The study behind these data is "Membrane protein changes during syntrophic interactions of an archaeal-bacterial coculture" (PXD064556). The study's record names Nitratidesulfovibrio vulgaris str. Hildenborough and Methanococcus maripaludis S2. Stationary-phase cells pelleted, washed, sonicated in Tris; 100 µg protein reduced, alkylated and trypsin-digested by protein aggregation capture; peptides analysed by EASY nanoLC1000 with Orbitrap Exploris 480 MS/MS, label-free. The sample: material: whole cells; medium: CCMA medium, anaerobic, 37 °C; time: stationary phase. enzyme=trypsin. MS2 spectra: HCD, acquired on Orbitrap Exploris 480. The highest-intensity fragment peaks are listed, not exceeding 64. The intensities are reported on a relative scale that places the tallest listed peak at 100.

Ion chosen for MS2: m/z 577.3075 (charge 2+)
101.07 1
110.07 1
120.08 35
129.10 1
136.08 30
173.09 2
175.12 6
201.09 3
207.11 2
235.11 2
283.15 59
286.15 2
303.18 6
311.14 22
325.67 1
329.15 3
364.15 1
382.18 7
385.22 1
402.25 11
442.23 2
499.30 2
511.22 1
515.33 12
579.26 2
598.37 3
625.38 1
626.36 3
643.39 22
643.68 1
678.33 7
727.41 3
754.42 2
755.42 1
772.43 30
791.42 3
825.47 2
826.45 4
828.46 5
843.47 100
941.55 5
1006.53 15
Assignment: FYAEQLVQR, firm
Formula: C53H80N14O15; Intensity explained: 91%; Cleavages seen: 8 of 8; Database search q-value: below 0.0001
Peak annotations:
175.12  y1 +R
303.18  y2 +Q
402.25  y3 +V
515.33  y4 +L
643.39  y5 +Q
772.43  y6 +E
843.47  y7 +A
1006.53  y8 +Y
311.14  b2 +FY
382.18  b3 +A
511.22  b4 +E
286.15  y2-17
385.22  y3-17
626.36  y5-17
754.42  y6-18
825.47  y7-18
826.45  y7-17
283.15  a2
173.09  int. AE-28
201.09  int. AE
207.11  int. YA-28
235.11  int. YA
329.15  int. AEQ
364.15  int. YAE
442.23  int. AEQL
101.07  imm Q
120.08  imm F
136.08  imm Y
Likely also present: AAGHGANVIITEVNPIR, 3+, precursor 577.99. Ions: y4 499.30, b7 579.26, y5 598.37, b8 678.33, y6 727.41, b9 791.42, y7 828.46, y8 941.55